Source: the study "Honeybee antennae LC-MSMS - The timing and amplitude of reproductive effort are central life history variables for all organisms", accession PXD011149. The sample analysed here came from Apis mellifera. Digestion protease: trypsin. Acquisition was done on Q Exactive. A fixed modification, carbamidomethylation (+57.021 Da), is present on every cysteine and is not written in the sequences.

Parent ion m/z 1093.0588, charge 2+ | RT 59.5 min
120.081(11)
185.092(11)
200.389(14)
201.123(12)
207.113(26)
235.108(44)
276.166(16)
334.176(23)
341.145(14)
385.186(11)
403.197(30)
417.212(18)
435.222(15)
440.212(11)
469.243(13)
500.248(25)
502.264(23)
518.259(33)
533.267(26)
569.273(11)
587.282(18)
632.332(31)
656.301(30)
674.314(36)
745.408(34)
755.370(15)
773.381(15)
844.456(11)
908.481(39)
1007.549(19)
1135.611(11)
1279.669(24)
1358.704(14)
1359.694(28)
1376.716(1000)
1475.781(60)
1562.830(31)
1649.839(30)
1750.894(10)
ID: SFVTTSSVPGSQVYLVQETR
Est. probability: 99%
Close rivals: none
Chemical formula: C96H153N25O33
Explained intensity: 82%
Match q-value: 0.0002
Precursor neutral mass: 2184.103 Da
Residues the ladder does not order: S1-F2, G10-S11, Y14-L15, Q17-E18, T19-R20
Peak assignments:
  120.081 imm. F
  201.123 internal VT
  207.113 a2
  235.108 b2
  276.166 y2
  334.176 b3
  417.212 b4-H2O
  435.222 b4
  469.243 internal PGSQV
  518.259 b5-H2O
  533.267 y4
  632.332 y5
  908.481 y7
  1007.549 y8
  1135.611 y9
  1279.669 y11
  1358.704 y12-H2O
  1359.694 y12-NH3
  1376.716 y12
  1475.781 y13
  1649.839 y15
  1750.894 y16